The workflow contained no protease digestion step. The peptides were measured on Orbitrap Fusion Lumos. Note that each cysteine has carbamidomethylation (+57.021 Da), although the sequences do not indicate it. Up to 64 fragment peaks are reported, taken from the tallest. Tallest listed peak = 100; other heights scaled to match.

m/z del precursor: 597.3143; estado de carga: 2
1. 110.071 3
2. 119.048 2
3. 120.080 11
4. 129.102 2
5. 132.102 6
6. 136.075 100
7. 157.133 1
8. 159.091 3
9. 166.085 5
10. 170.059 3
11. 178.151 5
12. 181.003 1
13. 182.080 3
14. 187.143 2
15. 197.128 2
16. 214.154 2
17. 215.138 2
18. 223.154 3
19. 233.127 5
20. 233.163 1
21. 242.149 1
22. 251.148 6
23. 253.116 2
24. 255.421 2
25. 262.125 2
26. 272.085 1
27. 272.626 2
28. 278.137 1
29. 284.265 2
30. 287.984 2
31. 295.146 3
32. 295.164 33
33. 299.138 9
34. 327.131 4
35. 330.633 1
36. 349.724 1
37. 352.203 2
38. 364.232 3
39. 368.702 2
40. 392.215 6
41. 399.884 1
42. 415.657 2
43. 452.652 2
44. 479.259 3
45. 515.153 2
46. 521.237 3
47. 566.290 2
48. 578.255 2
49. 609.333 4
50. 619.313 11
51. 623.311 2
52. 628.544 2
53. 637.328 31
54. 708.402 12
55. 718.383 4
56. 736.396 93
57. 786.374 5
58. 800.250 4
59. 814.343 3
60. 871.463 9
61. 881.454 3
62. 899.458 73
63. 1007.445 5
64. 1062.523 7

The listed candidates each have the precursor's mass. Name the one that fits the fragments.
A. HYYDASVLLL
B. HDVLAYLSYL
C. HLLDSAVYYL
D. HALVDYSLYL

C, sequence HLLDSAVYYL.

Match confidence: almost certain
What each peak is:
m/z 136.075: Y immonium
m/z 736.396: b7
m/z 899.458: b8
m/z 295.164: y2
m/z 637.328: b6
m/z 708.402: a7
m/z 619.313: b6-H2O
m/z 299.138: internal YY-CO
m/z 871.463: a8
m/z 1062.523: b9
m/z 251.148: b2
m/z 132.102: y1
m/z 327.131: internal YY
m/z 609.333: a6
m/z 718.383: b7-H2O
m/z 110.071: H immonium
m/z 479.259: b4
m/z 364.232: b3
m/z 881.454: b8-H2O
m/z 223.154: a2
m/z 368.702: b7++
m/z 566.290: b5